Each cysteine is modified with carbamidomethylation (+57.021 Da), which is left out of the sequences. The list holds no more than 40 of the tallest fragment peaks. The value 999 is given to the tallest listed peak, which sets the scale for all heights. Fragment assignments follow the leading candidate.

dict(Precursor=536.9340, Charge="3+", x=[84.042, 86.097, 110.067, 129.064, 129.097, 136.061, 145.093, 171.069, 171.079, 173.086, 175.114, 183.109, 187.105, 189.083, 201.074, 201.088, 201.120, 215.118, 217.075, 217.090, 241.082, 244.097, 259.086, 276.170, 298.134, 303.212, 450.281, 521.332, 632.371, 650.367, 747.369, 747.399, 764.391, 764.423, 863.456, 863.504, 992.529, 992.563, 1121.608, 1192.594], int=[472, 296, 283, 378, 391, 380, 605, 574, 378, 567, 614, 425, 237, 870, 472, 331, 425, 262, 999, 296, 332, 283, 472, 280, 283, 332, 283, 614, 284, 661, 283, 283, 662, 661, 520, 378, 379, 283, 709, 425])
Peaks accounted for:
y2 +KR	303.212
y3 +F	450.281
y5 +EA	650.367
y6 +N	764.391
y8 +EV	992.529
y10 +AE	1192.594
y6-NH3	747.369
Match: TDVTAEEVNEAFKR [fairly confident, 90%]
Formula: C68H109N19O26 | Cleavages seen: 6 of 13 | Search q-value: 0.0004 | From protein: Glyceraldehyde-3-phosphate dehydrogenase 2 (gapB, O34425) | Species: Bacillus subtilis | Neutral mass: 1607.780 Da | Stretches of unproven order: T1-T4, A5-E6, E7-V8, E10-A11, K13-R14

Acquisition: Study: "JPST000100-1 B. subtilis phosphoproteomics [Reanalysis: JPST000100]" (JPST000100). The biological source of the sample is Bacillus subtilis. Bacterial protein digestion, phosphopeptide enrichment, LC-MS/MS on a TripleTOF 5600. Sample conditions: extract: phosphopeptide enrichment. Digestion of the proteins employed trypsin. Note that the instrument was TripleTOF 5600.